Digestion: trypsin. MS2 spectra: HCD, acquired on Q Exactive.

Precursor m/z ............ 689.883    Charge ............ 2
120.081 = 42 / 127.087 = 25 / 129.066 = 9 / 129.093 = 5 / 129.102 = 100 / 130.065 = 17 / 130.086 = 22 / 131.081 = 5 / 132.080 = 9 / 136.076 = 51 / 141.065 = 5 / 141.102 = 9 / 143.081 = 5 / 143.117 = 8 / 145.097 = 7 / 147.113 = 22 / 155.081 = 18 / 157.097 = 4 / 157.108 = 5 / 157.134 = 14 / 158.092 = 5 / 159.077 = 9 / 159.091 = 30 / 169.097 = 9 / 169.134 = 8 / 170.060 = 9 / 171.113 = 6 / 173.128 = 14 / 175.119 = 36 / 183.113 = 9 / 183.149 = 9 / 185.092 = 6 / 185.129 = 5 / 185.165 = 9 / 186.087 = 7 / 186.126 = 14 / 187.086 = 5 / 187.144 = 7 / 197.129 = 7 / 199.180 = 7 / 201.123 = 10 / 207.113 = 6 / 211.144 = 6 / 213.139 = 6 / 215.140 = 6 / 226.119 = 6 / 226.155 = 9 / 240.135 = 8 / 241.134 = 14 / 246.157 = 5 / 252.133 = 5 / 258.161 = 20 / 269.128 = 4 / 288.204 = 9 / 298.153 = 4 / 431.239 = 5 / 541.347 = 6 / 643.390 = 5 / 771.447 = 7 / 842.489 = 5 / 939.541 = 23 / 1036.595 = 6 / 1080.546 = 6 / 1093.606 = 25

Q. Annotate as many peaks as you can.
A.
m/z 175.12: y1
m/z 431.24: y3
m/z 643.39: y5
m/z 771.45: y6
m/z 842.49: y7
m/z 939.54: y8
m/z 1036.60: y9
m/z 1093.61: y10
m/z 157.11: y1-H2O
m/z 158.09: y1-NH3
m/z 258.16: a2
m/z 252.13: int. GPP
m/z 159.09: W immonium

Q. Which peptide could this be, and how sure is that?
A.
1. WVGPPAQLVQQR	very strong, 99%

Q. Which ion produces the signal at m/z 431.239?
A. Assignment for m/z 431.239: y3, i.e. the last 3 residues (QQR), charge 1+.

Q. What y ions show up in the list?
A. y1, y3, y5, y6, y7, y8, y9 and y10.

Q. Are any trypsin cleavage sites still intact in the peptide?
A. No site was missed.